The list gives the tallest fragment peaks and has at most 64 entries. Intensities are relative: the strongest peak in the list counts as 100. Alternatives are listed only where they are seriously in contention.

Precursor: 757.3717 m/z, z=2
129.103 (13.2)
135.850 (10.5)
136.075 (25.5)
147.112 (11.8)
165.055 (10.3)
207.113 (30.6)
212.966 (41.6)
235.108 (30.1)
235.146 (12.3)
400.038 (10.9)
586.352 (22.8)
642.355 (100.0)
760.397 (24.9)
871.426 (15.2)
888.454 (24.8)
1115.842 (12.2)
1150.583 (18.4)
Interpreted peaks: 147.11 [y1] | 586.35 [y6] | 760.40 [y7] | 888.45 [y8] | 1150.58 [y10] | 235.11 [b2] | 129.10 [y1-H2O] | 871.43 [y8-NH3] | 207.11 [a2] | 136.08 [imm. Y]
Top hit: AYEYVQC[+71.0371]PITGAK
ID confidence: 99%
Mods: propionamide on C7; Calculated monoisotopic mass: 1512.7283 Da; Share of listed intensity explained: 52%; Backbone bonds with an ion: 6 of 12; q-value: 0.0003; Observed mass: 1512.729 Da; Stretches of unproven order: A1-Y2, Y4-V5, P8-A12

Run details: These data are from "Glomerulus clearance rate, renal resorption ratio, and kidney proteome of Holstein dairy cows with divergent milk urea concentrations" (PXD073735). Organism of origin: Bos taurus. Sample details: strain: German Holstein; material: kidney cortex and medulla; medium: total mixed ration, 15% crude protein. Peptides were generated by digestion with trypsin. MS/MS acquired on Q Exactive HF.